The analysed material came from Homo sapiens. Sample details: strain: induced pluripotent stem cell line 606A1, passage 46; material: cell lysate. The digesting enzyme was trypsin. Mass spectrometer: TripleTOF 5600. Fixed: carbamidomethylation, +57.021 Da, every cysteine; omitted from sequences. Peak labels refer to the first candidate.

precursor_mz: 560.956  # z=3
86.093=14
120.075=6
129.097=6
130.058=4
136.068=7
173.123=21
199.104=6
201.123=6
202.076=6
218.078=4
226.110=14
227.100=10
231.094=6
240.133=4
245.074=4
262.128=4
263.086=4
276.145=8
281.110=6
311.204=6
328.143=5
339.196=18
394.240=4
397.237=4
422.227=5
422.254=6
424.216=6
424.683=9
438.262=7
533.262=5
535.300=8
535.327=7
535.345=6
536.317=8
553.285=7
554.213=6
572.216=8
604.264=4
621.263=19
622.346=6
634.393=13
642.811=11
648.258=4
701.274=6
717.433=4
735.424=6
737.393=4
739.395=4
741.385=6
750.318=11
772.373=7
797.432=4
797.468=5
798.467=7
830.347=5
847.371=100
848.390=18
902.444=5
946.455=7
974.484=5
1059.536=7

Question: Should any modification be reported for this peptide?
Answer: No.

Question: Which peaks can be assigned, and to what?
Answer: y(5) 621.263, y(6) 750.318, y(7) 847.371, y(8) 946.455, y(9) 1059.536, y(11)++ 642.811, y(14)++ 797.432, b(2) 201.123, b(4) 397.237, b(6) 622.346, y(7)-NH3 830.347, b(7)-H2O 717.433, internal PVPQL 535.327, internal PETED 572.216, internal PVPQLV 634.393

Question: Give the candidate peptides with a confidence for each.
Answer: SLPVPQLVPETEDEK
Chance of being right: 99%

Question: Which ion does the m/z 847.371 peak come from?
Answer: m/z 847.371 = y(7); the last 7 residues (PETEDEK), charge 1+.

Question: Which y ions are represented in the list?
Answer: y5, y6, y7, y8, y9, y11 and y14.

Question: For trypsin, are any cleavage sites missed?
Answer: It has none.